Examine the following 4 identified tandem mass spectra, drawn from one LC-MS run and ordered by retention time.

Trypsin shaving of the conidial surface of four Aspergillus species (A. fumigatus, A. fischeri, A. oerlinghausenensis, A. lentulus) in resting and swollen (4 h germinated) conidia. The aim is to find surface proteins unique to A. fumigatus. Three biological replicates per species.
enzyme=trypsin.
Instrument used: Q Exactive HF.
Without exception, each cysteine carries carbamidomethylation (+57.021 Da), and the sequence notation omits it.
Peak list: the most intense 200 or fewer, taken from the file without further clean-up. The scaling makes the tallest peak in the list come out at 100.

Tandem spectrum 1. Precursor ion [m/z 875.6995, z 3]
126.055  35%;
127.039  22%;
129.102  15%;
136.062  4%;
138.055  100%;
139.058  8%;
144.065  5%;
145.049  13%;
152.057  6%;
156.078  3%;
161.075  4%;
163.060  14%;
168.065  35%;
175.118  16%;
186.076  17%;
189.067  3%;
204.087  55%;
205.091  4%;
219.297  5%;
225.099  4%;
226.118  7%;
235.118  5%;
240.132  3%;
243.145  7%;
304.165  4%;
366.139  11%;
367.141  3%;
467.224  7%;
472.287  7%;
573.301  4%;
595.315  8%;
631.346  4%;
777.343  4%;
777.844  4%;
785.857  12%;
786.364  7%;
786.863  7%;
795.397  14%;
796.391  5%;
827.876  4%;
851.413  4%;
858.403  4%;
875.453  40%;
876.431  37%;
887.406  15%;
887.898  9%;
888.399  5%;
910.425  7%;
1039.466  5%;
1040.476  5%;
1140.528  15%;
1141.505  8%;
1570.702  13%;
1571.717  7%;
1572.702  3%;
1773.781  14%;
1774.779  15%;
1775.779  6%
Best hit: GMN(HexNAc2Hex4)KTEDAEKYER
P(correct): 90%
Chemical formula: C104H169N21O55S
Measured neutral mass: 2624.077 Da
Peak identities: 138.055 is ox HexNAc fragment; 139.058 is ox HexNAc fragment isotope; 144.065 is ox HexNAc fragment; 161.075 is a2; 168.065 is ox HexNAc-2H2O; 175.118 is y1; 186.076 is ox HexNAc-H2O; 189.067 is b2; 204.087 is ox HexNAc; 205.091 is ox HexNAc isotope; 243.145 is int NK; 366.139 is ox HexHexNAc; 367.141 is ox HexHexNAc isotope; 467.224 is y3; 595.315 is y4; 785.857 is Y0²⁺; 786.364 is Y0²⁺ isotope; 786.863 is Y0²⁺ 2nd isotope; 795.397 is y6; 887.406 is Y1²⁺; 910.425 is y7; 1039.466 is y8; 1040.476 is y8 isotope; 1570.702 is Y0; 1571.717 is Y0 isotope; 1773.781 is Y1; 1774.779 is Y1 isotope; 1775.779 is Y1 2nd isotope

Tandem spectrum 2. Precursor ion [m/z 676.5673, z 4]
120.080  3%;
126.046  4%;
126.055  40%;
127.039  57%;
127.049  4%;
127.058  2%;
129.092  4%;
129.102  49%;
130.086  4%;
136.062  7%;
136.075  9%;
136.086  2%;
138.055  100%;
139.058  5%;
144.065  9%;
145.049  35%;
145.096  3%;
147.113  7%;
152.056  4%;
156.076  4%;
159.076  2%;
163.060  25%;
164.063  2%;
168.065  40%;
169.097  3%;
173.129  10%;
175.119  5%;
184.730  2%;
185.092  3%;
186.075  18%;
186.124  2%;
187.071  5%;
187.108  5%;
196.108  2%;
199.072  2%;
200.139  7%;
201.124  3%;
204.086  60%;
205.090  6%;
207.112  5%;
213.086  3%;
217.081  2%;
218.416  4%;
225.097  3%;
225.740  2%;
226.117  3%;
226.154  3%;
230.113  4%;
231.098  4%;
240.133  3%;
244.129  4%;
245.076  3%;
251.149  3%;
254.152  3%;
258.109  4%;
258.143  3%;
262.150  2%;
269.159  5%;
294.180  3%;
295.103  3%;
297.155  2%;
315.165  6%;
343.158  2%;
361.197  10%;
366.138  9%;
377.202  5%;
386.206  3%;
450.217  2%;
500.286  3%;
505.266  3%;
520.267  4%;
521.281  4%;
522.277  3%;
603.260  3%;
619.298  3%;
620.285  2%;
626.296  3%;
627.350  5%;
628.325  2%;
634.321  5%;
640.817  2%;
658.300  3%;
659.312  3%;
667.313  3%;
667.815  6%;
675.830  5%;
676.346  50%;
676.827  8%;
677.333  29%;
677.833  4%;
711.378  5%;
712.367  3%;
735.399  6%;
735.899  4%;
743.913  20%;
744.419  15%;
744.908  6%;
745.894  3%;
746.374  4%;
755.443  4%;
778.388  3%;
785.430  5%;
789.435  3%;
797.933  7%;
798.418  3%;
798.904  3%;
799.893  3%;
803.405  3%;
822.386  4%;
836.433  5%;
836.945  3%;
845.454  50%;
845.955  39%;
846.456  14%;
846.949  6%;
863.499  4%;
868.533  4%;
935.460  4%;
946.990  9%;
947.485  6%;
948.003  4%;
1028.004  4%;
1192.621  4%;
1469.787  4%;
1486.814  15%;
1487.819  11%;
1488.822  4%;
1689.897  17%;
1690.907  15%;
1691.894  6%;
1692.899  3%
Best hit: AKDALQKLN(HexNAc2Hex5)QTEK
P(correct): 90%
Chemical formula: C109H187N21O57
Measured neutral mass: 2702.240 Da
Peak identities: 129.102 is y1-H2O; 130.086 is y1-NH3; 138.055 is ox HexNAc fragment; 139.058 is ox HexNAc fragment isotope; 144.065 is ox HexNAc fragment; 147.113 is y1; 159.076 is int DA-CO; 168.065 is ox HexNAc-2H2O; 185.092 is b4-NH3²⁺; 186.075 is ox HexNAc-H2O; 187.071 is int DA; 200.139 is b2; 204.086 is ox HexNAc; 205.090 is ox HexNAc isotope; 213.086 is int TE-H2O; 230.113 is int QT; 231.098 is int TE; 244.129 is y4-H2O²⁺; 258.143 is y2-H2O; 297.155 is b3-H2O; 315.165 is b3; 366.138 is ox HexHexNAc; 377.202 is y3; 386.206 is b4; 505.266 is y4; 619.298 is y5; 627.350 is b6; 743.913 is Y0²⁺; 744.419 is Y0²⁺ isotope; 755.443 is b7; 845.454 is Y1²⁺; 845.955 is Y1²⁺ isotope; 846.456 is Y1²⁺ 2nd isotope; 868.533 is b8; 946.990 is Y2²⁺; 947.485 is Y2²⁺ isotope; 1028.004 is Y3²⁺; 1486.814 is Y0; 1487.819 is Y0 isotope; 1488.822 is Y0 2nd isotope; 1689.897 is Y1; 1690.907 is Y1 isotope

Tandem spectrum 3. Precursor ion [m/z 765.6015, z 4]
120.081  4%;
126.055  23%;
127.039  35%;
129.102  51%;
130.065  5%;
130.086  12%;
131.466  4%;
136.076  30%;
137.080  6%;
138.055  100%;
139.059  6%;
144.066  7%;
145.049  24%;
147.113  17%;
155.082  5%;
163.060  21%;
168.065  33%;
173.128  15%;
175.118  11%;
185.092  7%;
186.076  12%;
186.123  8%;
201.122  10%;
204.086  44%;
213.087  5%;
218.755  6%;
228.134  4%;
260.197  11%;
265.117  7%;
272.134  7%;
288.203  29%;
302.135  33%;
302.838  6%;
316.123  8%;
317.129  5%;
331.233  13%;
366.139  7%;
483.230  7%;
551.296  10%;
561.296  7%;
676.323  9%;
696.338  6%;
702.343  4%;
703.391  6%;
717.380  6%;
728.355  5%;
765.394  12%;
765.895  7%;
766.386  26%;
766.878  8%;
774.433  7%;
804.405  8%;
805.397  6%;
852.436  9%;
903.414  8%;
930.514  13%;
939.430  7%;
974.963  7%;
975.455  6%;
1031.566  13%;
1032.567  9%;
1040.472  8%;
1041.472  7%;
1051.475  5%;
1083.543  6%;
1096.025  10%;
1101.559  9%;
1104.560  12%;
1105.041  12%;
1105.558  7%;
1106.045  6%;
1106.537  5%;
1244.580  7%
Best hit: RDN(HexNAc2Hex4)VTNHHTGVAGSLDAIK
P(correct): 90%
Chemical formula: C123H203N31O59
Measured neutral mass: 3058.377 Da
Peak identities: 129.102 is y1-H2O; 130.086 is y1-NH3; 138.055 is ox HexNAc fragment; 139.059 is ox HexNAc fragment isotope; 144.066 is ox HexNAc fragment; 147.113 is y1; 168.065 is ox HexNAc-2H2O; 186.076 is ox HexNAc-H2O; 204.086 is ox HexNAc; 228.134 is int GVA; 260.197 is y2; 272.134 is b2; 331.233 is y3; 366.139 is ox HexHexNAc; 703.391 is y7; 774.433 is y8; 804.405 is Y2³⁺; 930.514 is y10; 1031.566 is y11; 1032.567 is y11 isotope; 1104.560 is Y1²⁺

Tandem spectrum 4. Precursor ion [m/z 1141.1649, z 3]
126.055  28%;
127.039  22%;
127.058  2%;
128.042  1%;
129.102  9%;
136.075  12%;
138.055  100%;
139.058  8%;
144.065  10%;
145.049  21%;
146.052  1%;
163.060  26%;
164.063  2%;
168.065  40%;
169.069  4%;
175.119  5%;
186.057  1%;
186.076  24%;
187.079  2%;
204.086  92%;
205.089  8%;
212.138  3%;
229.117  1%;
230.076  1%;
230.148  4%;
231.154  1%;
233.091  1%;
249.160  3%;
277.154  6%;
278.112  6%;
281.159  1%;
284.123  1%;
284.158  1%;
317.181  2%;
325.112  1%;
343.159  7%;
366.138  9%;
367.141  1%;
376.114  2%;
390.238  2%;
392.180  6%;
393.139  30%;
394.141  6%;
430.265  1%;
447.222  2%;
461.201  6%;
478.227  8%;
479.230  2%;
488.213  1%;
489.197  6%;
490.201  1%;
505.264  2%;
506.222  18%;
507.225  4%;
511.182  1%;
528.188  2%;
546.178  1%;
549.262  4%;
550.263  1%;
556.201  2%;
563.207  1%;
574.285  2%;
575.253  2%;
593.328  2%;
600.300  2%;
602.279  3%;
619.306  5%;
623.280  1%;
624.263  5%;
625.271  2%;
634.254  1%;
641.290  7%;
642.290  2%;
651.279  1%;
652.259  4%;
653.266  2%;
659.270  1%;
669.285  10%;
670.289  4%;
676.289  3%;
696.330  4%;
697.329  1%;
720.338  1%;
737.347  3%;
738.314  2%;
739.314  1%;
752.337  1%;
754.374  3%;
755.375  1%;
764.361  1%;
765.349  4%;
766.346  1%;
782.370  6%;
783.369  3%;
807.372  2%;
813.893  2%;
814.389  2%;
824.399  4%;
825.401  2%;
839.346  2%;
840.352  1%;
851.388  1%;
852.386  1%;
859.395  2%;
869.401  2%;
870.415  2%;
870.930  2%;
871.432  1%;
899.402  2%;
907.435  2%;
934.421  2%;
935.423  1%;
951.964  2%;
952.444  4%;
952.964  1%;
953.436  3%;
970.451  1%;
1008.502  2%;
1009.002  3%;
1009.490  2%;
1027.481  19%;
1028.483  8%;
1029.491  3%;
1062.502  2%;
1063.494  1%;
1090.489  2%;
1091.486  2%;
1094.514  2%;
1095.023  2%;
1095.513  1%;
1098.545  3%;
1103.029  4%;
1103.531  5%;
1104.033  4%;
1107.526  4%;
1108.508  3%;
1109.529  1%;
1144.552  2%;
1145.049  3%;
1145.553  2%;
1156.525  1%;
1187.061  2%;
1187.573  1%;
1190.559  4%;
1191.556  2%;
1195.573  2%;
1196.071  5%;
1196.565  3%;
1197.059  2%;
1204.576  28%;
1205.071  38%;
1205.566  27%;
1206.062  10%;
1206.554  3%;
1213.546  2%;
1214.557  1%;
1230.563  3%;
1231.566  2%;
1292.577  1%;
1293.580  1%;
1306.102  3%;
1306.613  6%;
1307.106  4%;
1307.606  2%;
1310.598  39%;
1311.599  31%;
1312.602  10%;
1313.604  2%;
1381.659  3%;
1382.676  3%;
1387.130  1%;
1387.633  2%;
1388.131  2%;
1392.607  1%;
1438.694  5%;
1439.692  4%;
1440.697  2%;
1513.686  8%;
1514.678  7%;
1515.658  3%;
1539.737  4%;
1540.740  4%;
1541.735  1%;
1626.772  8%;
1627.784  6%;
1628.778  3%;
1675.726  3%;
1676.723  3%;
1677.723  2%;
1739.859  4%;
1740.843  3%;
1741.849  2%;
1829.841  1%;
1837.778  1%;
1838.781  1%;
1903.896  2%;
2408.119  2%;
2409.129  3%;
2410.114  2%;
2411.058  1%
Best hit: YNDLYLSTKPGEPAYFGN(HexNAc2Hex5)R
P(correct): 90%
Chemical formula: C147H221N27O66
Measured neutral mass: 3420.473 Da
Peak identities: 136.075 is Y immonium; 138.055 is ox HexNAc fragment; 139.058 is ox HexNAc fragment isotope; 144.065 is ox HexNAc fragment; 168.065 is ox HexNAc-2H2O; 169.069 is ox HexNAc-2H2O isotope; 175.119 is y1; 186.076 is ox HexNAc-H2O; 187.079 is ox HexNAc-H2O isotope; 204.086 is ox HexNAc; 205.089 is ox HexNAc isotope; 212.138 is int TK-H2O; 229.117 is int DL; 230.076 is int ND; 230.148 is int TK; 231.154 is int TK isotope; 249.160 is int LY-CO; 277.154 is int LY; 278.112 is b2; 284.123 is int PGE; 317.181 is int STK; 343.159 is int NDL; 366.138 is ox HexHexNAc; 367.141 is ox HexHexNAc isotope; 376.114 is b3-NH3; 390.238 is int LYL; 392.180 is int DLY; 393.139 is b3; 394.141 is b3 isotope; 430.265 is int LSTK; 461.201 is int EPAY; 478.227 is a4; 479.230 is int PAYF; 489.197 is b4-NH3; 490.201 is b4-NH3 isotope; 505.264 is int DLYL; 506.222 is b4; 507.225 is b4 isotope; 528.188 is ox Hex2HexNAc; 641.290 is a5; 642.290 is a5 isotope; 652.259 is b5-NH3; 653.266 is b5-NH3 isotope; 669.285 is b5; 670.289 is b5 isotope; 754.374 is a6; 755.375 is a6 isotope; 765.349 is b6-NH3; 766.346 is b6-NH3 isotope; 782.370 is b6; 783.369 is b6 isotope; 807.372 is y7-NH3; 824.399 is y7; 825.401 is y7 isotope; 869.401 is b7; 952.444 is b8-H2O; 953.436 is y8; 1090.489 is y10-NH3; 1091.486 is y10-NH3 isotope; 1098.545 is b9; 1103.029 is Y0²⁺; 1103.531 is Y0²⁺ isotope; 1104.033 is Y0²⁺ 2nd isotope; 1107.526 is y10; 1204.576 is Y1²⁺; 1205.071 is Y1²⁺ isotope; 1205.566 is Y1²⁺ 2nd isotope; 1206.062 is Y1²⁺ 3rd isotope; 1306.102 is Y2²⁺; 1306.613 is Y2²⁺ isotope; 1307.106 is Y2²⁺ 2nd isotope; 1307.606 is Y2²⁺ 3rd isotope; 1381.659 is b12; 1387.130 is Y3²⁺; 1387.633 is Y3²⁺ isotope; 1388.131 is Y3²⁺ 2nd isotope; 2408.119 is Y1; 2409.129 is Y1 isotope; 2410.114 is Y1 2nd isotope